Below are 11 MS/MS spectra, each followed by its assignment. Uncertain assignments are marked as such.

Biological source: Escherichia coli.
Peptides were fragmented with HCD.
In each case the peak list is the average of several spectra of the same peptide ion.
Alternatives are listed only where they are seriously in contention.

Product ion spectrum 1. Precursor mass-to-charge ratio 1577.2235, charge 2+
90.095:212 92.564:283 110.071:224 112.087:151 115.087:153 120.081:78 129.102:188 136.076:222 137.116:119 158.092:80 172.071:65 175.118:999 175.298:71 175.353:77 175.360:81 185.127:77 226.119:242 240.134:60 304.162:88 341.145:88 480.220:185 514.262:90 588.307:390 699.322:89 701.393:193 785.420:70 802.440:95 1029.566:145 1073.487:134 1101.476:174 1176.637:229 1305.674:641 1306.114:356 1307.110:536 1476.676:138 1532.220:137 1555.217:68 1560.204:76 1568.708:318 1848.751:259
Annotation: y1 +R at 175.12, y2 +E at 304.16, y5 +GNI at 588.31, y6 +I at 701.39, y7 +T at 802.44, y10 +GAV at 1029.57, y11 +F at 1176.64, y12 +E at 1305.67, y23++ at 1306.11, b6 at 699.32, b9 +LC[Carbamidomethyl]E at 1101.48, b16 at 1848.75, y1-NH3 at 158.09, y4-NH3 at 514.26, y7-NH3 at 785.42, a9 at 1073.49, precursor-NH3++ at 1568.71, int(GN) at 172.07, int(PQ) at 226.12, int(PQD) at 341.15, imm(R-NH3) at 112.09, imm(F) at 120.08
Rank 1: VCPQDRLC[Carbamidomethyl]EGSC[Carbamidomethyl]TLNDEFGAVTIGNIER
Confidence: 0.90
Intensity explained: 63%

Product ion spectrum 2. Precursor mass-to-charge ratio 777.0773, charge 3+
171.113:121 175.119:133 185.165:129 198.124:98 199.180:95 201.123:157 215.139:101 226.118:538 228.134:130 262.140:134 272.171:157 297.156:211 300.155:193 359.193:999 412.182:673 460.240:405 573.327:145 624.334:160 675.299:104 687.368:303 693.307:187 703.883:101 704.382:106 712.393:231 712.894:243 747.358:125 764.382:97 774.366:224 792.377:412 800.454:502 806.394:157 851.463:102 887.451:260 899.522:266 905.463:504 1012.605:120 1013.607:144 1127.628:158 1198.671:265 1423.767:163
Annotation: y2 +DK at 262.14, y3 +P at 359.19, y4 +T at 460.24, y5 +L at 573.33, y6 +N at 687.37, y7 +I at 800.45, y8 +V at 899.52, y9 +L at 1012.61, y10 +D at 1127.63, y11 +A at 1198.67, y13++ +PQ[Deamidated] at 712.89, b7 at 792.38, b8 +I at 905.46, y13-H2O++ at 703.88, y13-NH3++ at 704.38, b7-H2O at 774.37, b8-H2O at 887.45, a7 at 764.38, int(LT) at 215.14, int(IN) at 228.13, int(ADL) at 300.16, y9 M+1 at 1013.61
Rank 1: VGTYEELIPQ[Deamidated]ADLVINLTPDK
Confidence: 0.99
Intensity explained: 62%

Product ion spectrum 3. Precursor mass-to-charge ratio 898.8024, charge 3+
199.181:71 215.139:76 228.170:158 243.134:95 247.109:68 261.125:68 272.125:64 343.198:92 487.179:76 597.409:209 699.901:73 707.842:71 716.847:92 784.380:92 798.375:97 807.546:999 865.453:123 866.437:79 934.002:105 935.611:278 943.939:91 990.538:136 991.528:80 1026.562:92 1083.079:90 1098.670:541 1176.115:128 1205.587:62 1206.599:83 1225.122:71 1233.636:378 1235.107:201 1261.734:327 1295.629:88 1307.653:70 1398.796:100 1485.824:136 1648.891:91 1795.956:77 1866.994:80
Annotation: y5 at 597.41, y7 +PL at 807.55, y8 +Q at 935.61, y9 +Y at 1098.67, y10 +Y at 1261.73, y11 +H at 1398.80, y11++ at 699.90, y12 +S at 1485.82, y13 +Y at 1648.89, y14 +F at 1795.96, y15 +A at 1866.99, y15++ at 934.00, y16++ +L at 990.54, b2 +VK at 228.17, b3 +N[Deamidated] at 343.20, y21-H2O++ at 1225.12
Rank 1: VKN[Deamidated]GEN[Deamidated]ALAFYSHYYQPLPLVLR
Confidence: 0.99
Intensity explained: 59%

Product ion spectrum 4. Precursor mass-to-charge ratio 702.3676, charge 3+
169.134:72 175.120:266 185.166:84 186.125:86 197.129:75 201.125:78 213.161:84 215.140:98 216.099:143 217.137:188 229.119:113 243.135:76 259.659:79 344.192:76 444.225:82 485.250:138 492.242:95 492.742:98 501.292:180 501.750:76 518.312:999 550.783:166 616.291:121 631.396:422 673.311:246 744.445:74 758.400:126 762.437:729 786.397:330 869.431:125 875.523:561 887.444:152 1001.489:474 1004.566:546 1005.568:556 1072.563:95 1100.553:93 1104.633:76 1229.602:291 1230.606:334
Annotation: y1 +R at 175.12, y4 +PFV at 518.31, y4++ at 259.66, y5 +I at 631.40, y6 +M at 762.44, y7 +I at 875.52, y8 +E at 1004.57, b4 at 485.25, b5 +M at 616.29, b6 +G at 673.31, b7 +L at 786.40, b8 +T at 887.44, b8++ at 444.23, b8-H2O at 869.43, a7 at 758.40, int(LT-H2O) at 197.13, int(VE-CO) at 201.13, int(LT) at 215.14, int(VE) at 229.12, int(EI) at 243.14, y8 M+1 at 1005.57
Rank 1: VRNDMGLTN[Deamidated]VEIMIPFVR
Confidence: 0.99
Intensity explained: 68%

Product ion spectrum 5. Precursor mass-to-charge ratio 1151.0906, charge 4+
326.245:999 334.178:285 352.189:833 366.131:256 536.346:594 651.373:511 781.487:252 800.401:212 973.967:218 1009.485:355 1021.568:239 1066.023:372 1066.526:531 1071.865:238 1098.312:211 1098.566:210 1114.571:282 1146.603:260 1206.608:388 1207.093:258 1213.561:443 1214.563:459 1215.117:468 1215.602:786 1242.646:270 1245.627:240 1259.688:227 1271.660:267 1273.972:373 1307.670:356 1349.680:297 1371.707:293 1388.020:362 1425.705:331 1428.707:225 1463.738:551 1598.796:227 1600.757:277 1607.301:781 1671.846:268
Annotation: y4 at 536.35, y5 +D at 651.37, y8 +RVD at 1021.57, y11 +YED at 1428.71, y13 +GD at 1600.76, y16++ +SMK at 973.97, y17++ +A at 1009.49, y18++ +I at 1066.02, y21++ +QGI at 1215.12, y22++ +I at 1271.66, y29++ at 1607.30, y29+++ at 1071.87, y30+++ +K at 1114.57, y32+++ +YI at 1206.61, y34+++ +SD at 1273.97, y39+++ at 1463.74, b3 +VLL at 326.25, y29-NH3++ at 1598.80, precursor-H2O++++ at 1146.60, int(SDY) at 366.13, y18++ M+1 at 1066.53, y21++ M+1 at 1215.60
Rank 1: VLLLDN[Deamidated]LSDYIKPGMSVEAIQGIIASMKGDYEDRVDDYIIK
Confidence: 0.85
Other contenders: VLLLDNLSDYIKPGMSVEAIQ[Deamidated]GIIASMKGDYEDRVDDYIIK, probability 0.05
Same sequence; the site is what is uncertain.
Intensity explained: 61%

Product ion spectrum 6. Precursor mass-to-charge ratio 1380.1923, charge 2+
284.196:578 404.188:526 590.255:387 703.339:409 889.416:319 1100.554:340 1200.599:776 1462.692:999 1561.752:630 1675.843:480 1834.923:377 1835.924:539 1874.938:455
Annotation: y3 +NDR at 404.19, y5 +AD at 590.26, y6 +L at 703.34, y7 +W at 889.42, y10 +TPL at 1200.60, y12 +FD at 1462.69, y13 +V at 1561.75, y16 +AEL at 1874.94
Rank 1: VSLLEDN[Deamidated]LAELVFDTPLWLADNDR
Confidence: 0.90
Intensity explained: 66%

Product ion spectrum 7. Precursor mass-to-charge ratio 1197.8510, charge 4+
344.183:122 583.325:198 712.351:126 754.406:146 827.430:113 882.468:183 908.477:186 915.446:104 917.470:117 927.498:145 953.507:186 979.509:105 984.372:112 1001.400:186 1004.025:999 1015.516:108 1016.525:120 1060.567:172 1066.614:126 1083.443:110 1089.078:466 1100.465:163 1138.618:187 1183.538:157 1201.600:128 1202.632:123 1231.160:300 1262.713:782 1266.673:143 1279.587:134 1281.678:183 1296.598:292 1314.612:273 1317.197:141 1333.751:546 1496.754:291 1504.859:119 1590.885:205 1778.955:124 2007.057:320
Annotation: y6 at 754.41, y8 +GA at 882.47, y9 +A at 953.51, y11++ +VL at 583.33, y12 +P at 1262.71, y13 +A at 1333.75, y16 +SGI at 1590.89, y18 +GM at 1778.96, y20 +PM at 2007.06, y20++ at 1004.03, y21++ +L at 1060.57, y22++ +G at 1089.08, y23++ +V at 1138.62, y24++ +Q at 1202.63, y25++ +G at 1231.16, y26++ +A at 1266.67, y27++ +T at 1317.20
Rank 1: VSFSYDGN[Deamidated]M[Oxidation]VTLPVEISEGLTAGQVGLPMGMSGIAPVLAGAHLEDLK
Confidence: 0.90
Intensity explained: 60%

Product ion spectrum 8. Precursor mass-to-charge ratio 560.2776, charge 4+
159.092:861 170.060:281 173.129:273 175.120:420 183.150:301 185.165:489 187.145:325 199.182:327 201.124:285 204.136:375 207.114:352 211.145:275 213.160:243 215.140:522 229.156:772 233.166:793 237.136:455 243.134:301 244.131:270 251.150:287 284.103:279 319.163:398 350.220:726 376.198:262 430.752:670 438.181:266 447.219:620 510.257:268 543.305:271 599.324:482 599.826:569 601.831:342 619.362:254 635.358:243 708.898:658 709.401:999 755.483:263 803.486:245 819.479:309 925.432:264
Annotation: y2 +GK at 204.14, y3 +N[Deamidated] at 319.16, y5 +GA at 447.22, y9 at 925.43, b2 +VI at 213.16, a2 at 185.17
Rank 1: VIGTATSENGAQAISDYLGAN[Deamidated]GK
Confidence: 0.90
Intensity explained: 14%

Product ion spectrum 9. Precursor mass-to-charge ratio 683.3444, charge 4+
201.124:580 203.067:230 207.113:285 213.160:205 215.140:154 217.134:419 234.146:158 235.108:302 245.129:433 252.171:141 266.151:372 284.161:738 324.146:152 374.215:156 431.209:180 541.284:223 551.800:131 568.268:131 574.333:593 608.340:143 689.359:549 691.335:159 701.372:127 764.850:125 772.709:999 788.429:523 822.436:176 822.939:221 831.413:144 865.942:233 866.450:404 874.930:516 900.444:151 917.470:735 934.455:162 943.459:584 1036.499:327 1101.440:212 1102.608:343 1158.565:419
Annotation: y3 +AQR at 374.22, y5 +SL at 574.33, y6 +D at 689.36, y7 +V at 788.43, y8 +E at 917.47, y10++ +GK at 551.80, y11++ +L at 608.34, y13++ +GE at 701.37, y15++ +ME at 831.41, y16++ +S at 874.93, y17++ +H at 943.46, y18++ +W at 1036.50, y18+++ at 691.34, y20++ +PF at 1158.57, y20+++ at 772.71, b2 +VT at 201.12, y8-NH3 at 900.44, y17-H2O++ at 934.46, b3-H2O at 284.16, int(DS) at 203.07, int(TI) at 215.14, int(PF-CO) at 217.13, int(PF) at 245.13, int(WH) at 324.15, int(PFW) at 431.21, int(PFWH) at 568.27
Rank 1: VTTIPFWHSMEGELGKEVDSLAQR
Confidence: 0.99
Intensity explained: 74%

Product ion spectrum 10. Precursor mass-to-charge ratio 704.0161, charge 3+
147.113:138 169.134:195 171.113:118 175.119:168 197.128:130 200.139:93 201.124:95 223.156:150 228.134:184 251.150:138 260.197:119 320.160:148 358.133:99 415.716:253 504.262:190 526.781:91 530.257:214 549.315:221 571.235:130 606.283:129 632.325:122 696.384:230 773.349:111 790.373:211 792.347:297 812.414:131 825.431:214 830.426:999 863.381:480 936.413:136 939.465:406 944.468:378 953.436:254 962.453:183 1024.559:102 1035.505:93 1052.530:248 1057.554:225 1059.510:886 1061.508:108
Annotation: y1 +K at 147.11, y2 +L at 260.20, y4 +DE at 504.26, y5 +Q at 632.33, y7 +PT at 830.43, y7++ at 415.72, y8 +N at 944.47, y9 +L at 1057.55, b3 +VGY at 320.16, y7-H2O at 812.41, b5-H2O at 530.26, b7-H2O at 773.35, b8-H2O at 936.41, int(PTQDE) at 571.24
Rank 1: VGYIN[Deamidated]DQYVLNPTQDELK
Confidence: 0.85
Intensity explained: 37%

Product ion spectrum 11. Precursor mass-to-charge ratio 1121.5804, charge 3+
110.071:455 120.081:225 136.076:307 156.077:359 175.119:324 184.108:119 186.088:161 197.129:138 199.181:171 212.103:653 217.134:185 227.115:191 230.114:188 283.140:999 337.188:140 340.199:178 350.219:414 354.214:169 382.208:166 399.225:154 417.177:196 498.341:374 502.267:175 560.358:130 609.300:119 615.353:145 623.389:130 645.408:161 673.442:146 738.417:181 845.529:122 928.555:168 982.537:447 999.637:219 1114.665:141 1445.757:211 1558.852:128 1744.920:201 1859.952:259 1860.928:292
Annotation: y1 +H at 156.08, y2 +A at 227.12, y3 +L at 340.20, y6 +GII at 623.39, y7 +N[Deamidated] at 738.42, y9 +PF at 982.54, b3 +VLH at 350.22, b5 +PL at 560.36, b6 +L at 673.44, b8 +TA at 845.53, int(N[Deamidated]GII) at 399.23, int(PFN[Deamidated]G) at 417.18, imm(H) at 110.07, imm(F) at 120.08, imm(Y) at 136.08
Rank 1: VLHPLLTATQEGNYN[Deamidated]GTEGISALPFN[Deamidated]GIILAH
Confidence: 0.75
Other contenders: VLHPLLTATQEGN[Deamidated]YNGTEGISALPFN[Deamidated]GIILAH, probability 0.10
Same sequence; the site is what is uncertain.